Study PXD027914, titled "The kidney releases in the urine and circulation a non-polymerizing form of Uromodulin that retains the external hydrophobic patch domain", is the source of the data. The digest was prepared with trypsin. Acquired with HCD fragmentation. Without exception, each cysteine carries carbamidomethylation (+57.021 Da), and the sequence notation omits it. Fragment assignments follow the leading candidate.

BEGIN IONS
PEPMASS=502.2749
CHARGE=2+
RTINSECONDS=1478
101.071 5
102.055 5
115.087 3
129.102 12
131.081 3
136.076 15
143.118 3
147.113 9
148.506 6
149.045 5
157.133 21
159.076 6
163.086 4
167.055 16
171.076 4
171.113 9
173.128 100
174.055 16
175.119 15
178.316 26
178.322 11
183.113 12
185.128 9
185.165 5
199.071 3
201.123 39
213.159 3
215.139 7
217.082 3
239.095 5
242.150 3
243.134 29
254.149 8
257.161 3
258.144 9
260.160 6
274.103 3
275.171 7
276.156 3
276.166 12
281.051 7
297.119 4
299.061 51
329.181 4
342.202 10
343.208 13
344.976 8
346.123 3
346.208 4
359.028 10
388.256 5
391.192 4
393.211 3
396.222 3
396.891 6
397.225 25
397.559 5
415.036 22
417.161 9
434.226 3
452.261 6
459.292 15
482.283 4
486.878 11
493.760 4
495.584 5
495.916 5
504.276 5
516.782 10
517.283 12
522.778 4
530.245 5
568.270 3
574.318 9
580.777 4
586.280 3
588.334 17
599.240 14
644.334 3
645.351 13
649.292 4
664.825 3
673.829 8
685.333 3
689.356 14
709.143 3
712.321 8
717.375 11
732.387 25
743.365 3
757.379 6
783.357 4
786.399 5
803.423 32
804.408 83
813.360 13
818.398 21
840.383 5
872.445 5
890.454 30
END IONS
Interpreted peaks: 147.113 -> y1+, 346.208 -> y3+, 459.292 -> y4+, 574.318 -> y5+, 645.351 -> y6+, 732.387 -> y7+, 803.423 -> y8+, 890.454 -> y9+, 201.123 -> b2+, 786.399 -> b8+, 129.102 -> y1-H2O+, 329.181 -> y3-NH3+, 393.211 -> y8-H2O++, 872.445 -> y9-H2O+, 183.113 -> b2-H2O+, 254.149 -> b3-H2O+, 173.128 -> a2+, 493.760 -> precursor-NH3++, 274.103 -> internal-SAD, 101.071 -> imm. Q
Best match: LSASADLQAK
Confidence: firm, 99%
Elemental formula: C42H74N12O16 | Monoisotopic mass: 1002.5346 Da | Precursor mass error: +0.7 ppm | Backbone bonds with an ion: 9 of 9 | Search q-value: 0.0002 | Measured neutral mass: 1002.535 Da | Stretches of unproven order: none